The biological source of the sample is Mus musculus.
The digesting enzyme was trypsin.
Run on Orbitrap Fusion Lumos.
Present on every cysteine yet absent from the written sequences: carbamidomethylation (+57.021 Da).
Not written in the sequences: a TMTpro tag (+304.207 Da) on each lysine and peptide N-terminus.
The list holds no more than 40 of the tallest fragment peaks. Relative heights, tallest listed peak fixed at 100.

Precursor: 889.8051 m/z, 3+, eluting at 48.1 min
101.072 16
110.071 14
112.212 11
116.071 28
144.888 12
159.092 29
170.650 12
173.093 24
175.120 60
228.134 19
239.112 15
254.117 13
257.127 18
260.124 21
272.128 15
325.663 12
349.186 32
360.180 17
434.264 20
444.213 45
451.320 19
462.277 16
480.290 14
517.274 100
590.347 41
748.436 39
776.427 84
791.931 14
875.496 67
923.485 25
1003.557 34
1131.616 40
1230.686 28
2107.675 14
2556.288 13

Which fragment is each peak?
y1 +P	116.071
y2 +G	173.093
y3 +S	260.124
y5 +PS	444.213
y10	923.485
b1 +E	434.264
b3 +VG	590.347
b4 +W	776.427
b5 +V	875.496
b6 +Q	1003.557
b7 +Q	1131.616
b8 +V	1230.686
a4	748.436
int VQ	228.134
int PSS-H2O	254.117
int QQ	257.127
int PSS	272.128
immonium Q	101.072
immonium W	159.092

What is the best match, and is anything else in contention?
EVGWVQQVPNTTTPPATLPSSGP
Assignment confidence: 0.99
Not ruled out: none close

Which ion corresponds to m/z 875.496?
The m/z 875.496 peak is b5, meaning the first 5 residues (EVGWV), charge 1+.